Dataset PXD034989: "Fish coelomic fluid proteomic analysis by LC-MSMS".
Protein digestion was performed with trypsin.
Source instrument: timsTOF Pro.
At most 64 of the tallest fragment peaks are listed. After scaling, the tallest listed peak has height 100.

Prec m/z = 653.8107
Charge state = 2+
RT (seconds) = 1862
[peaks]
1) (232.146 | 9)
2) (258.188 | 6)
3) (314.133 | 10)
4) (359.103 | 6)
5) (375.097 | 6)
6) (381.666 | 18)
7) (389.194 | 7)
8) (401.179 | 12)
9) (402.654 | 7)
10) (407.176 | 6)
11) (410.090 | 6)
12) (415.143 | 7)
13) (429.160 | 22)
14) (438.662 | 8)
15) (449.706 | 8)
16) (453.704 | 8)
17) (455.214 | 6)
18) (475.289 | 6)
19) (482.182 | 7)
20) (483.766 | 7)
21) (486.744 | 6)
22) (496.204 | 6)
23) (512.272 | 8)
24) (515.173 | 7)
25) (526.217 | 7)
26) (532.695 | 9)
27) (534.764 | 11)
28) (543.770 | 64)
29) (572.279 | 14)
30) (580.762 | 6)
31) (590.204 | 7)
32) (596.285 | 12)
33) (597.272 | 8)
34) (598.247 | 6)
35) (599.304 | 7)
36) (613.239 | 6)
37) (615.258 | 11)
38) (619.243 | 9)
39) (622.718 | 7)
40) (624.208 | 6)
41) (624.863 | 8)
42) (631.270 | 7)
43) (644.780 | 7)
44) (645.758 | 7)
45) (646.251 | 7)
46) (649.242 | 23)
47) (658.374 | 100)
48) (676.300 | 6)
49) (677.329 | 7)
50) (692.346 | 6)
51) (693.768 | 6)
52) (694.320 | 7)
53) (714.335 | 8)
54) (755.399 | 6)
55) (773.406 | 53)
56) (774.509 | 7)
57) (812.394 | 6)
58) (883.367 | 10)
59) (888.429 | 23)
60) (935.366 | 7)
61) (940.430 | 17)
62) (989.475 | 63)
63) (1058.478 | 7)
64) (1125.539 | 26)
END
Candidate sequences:
1. YGPTDDPSVVEK	99%
Mods: none; Molecular formula: C57H87N13O22; Explained intensity: 55%; Stretches of unproven order: P7-K12
Peaks accounted for:
- 314.133: int PTD
- 401.179: b4-H2O
- 415.143: int DDPS
- 429.160: int PTDD
- 512.272: int PSVVE
- 526.217: int PTDDP
- 534.764: y10-H2O++
- 543.770: y10++
- 572.279: y11++
- 649.242: b6
- 658.374: y6
- 755.399: y7-H2O
- 773.406: y7
- 888.429: y8
- 989.475: y9
- 1125.539: y11-H2O